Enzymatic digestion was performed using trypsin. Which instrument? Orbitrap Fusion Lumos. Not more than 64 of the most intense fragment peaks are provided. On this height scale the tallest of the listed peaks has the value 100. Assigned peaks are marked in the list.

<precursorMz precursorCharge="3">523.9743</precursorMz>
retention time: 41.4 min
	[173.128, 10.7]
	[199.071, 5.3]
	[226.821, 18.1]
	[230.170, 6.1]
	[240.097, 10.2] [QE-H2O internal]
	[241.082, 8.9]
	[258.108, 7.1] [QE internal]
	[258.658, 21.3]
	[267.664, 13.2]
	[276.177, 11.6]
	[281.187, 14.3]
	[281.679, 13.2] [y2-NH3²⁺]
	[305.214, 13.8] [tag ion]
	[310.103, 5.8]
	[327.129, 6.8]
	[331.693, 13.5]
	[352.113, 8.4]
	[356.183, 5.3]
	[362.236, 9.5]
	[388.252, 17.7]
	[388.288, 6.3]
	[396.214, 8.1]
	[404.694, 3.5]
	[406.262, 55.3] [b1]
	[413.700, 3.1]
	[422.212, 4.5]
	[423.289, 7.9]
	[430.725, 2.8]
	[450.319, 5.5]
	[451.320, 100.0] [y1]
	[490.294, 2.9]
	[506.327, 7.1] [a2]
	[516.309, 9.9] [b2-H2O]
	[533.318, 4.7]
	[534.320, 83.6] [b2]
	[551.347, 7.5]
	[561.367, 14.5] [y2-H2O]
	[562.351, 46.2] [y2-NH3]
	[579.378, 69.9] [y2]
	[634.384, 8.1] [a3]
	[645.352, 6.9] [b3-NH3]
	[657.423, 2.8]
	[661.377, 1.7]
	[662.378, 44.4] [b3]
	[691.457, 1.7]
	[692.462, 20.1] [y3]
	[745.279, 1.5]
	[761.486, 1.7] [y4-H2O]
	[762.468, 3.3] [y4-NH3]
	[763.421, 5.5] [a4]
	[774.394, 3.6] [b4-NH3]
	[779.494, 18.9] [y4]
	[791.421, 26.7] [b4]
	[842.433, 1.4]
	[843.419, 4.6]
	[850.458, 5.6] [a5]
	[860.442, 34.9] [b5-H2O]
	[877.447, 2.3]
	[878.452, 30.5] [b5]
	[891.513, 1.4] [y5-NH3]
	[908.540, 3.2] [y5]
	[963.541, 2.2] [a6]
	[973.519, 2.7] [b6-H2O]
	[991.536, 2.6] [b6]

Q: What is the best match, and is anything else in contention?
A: [TMTpro]-TQQESLQK[TMTpro], probability 0.99

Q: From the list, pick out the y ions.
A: y1, y2, y3, y4 and y5.

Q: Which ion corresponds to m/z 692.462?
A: The peak at m/z 692.462 belongs to y3, i.e. the last 3 residues (LQK), charge 1+.